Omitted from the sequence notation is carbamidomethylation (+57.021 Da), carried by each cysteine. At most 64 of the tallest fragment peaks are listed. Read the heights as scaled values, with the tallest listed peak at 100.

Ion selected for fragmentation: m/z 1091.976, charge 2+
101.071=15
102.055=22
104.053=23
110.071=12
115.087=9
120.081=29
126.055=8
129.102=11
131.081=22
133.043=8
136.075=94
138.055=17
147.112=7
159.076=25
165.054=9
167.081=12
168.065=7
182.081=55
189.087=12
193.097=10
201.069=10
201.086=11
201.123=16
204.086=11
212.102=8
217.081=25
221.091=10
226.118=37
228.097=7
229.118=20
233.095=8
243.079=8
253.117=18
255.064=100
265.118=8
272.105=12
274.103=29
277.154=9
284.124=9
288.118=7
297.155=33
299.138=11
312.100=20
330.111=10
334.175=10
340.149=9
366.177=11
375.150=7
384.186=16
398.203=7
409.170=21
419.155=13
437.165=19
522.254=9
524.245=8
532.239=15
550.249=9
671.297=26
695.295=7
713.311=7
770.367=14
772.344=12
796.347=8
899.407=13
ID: SEGYLYTPQASSAEVEMSAY
Chance of being right: 90%
Mods: none
Chemical formula: C95H139N21O36S
Theoretical neutral mass: 2181.9412 Da
Matched intensity: 45%
Backbone bonds with an ion: 8 of 19
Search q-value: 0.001
Order not shown by the fragments: S1-E2, T7-M17
Peaks accounted for: 182.081 y1, 253.117 y2, 340.149 y3, 217.081 b2, 274.103 b3, 437.165 b4, 550.249 b5, 713.311 b6, 419.155 b4-H2O, 532.239 b5-H2O, 695.295 b6-H2O, 796.347 b7-H2O, 189.087 a2, 409.170 a4, 522.254 a5, 288.118 int SAE, 297.155 int PQA, 334.175 int GYL, 375.150 int SSAE, 384.186 int PQAS, 398.203 int TPQA, 101.071 imm Q, 102.055 imm E, 104.053 imm M, 136.075 imm Y

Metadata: The sample derives from Rattus norvegicus. Sample conditions: method: nanoLC-MS/MS, data-dependent acquisition, label-free. Proteins were digested with trypsin.